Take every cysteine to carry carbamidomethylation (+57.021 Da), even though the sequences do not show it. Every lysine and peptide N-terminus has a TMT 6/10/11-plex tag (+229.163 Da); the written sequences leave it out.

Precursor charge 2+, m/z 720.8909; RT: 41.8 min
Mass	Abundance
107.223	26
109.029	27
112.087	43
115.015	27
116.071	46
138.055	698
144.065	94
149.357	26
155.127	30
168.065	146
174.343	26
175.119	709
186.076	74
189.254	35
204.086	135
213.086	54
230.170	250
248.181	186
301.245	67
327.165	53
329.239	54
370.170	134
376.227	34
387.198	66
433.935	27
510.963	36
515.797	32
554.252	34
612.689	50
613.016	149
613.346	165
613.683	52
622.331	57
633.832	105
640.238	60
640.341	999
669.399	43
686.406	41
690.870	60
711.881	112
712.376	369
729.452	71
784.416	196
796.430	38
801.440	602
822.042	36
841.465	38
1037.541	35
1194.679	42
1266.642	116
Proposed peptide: VSNRDPGVPDR
Assignment confidence: very likely, 95%
Competing matches: n/a
Formula: C57[13C]4H102N19[15N]O20
Theoretical neutral mass: 1439.7684 Da
Matched intensity: 58%
Cleavages seen: 5 of 10
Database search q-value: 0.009
Residues whose order the peaks leave open: S2-R4, P6-V8, P9-D10
Interpreted peaks:
- 112.087: Imm-R-NH3
- 175.119: y1
- 213.086: int. DP
- 230.170: whole tag
- 301.245: a1
- 329.239: b1
- 370.170: y3-NH3
- 387.198: y3
- 622.331: y6-H2O
- 633.832: b10++
- 640.341: y6
- 686.406: b4
- 711.881: precursor-H2O++
- 712.376: precursor-NH3++
- 784.416: b5-NH3
- 801.440: b5

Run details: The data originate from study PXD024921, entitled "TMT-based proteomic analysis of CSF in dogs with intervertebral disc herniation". The sample was sourced from Canis lupus familiaris. The study profiles cerebrospinal fluid proteins in dogs with intervertebral disc herniation and in healthy control dogs, to find disease-related proteins and pathways. Nine affected and six healthy dogs were labelled with TMT 10-plex across two multiplexed experiments, each including a pooled internal standard. Metabolomics was done separately. Digestion: trypsin. The instrument was Q Exactive Plus.